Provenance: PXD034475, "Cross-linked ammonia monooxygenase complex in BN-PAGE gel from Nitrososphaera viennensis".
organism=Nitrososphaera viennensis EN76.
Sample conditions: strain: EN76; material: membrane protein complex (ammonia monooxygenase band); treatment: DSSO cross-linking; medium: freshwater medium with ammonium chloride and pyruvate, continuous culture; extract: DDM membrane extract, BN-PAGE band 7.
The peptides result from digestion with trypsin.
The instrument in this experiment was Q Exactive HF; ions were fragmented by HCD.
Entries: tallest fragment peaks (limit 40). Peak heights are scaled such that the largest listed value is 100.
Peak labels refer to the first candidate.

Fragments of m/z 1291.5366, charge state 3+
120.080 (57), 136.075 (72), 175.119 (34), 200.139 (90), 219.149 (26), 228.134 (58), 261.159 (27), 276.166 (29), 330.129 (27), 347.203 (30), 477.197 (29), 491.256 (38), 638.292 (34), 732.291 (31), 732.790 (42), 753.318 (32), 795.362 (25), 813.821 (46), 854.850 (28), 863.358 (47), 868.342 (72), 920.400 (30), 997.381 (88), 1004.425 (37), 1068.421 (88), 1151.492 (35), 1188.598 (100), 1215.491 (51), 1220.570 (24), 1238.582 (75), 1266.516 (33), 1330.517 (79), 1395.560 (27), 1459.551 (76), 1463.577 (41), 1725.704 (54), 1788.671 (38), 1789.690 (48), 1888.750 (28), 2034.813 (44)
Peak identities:
* 120.080 = imm(F)
* 136.075 = imm(Y)
* 175.119 = y1
* 200.139 = a2
* 228.134 = b2
* 261.159 = internal IF
* 276.166 = y2
* 330.129 = internal VDD
* 347.203 = y3
* 477.197 = internal FVDD
* 491.256 = y5
* 638.292 = y6
* 732.291 = b14++
* 732.790 = b14++ iso1
* 753.318 = y7
* 813.821 = b15++
* 854.850 = b16-NH3++
* 863.358 = b16++
* 868.342 = y8
* 997.381 = y9
* 1004.425 = y10-CH4SO
* 1068.421 = y10
* 1151.492 = y11-CH4SO
* 1215.491 = y11
* 1266.516 = y12-CH4SO
* 1330.517 = y12
* 1395.560 = y13-CH4SO
* 1459.551 = y13
* 1463.577 = b14
* 1725.704 = b16
* 1788.671 = y16
* 2034.813 = y18
Peptide matches:
#1 NIADSKN[+0.9840]DN[+0.9840]GTDSEYVIFVDDVEDFAEDDM[+15.9949]GSATR - 80%
Measured neutral mass: 3871.588 Da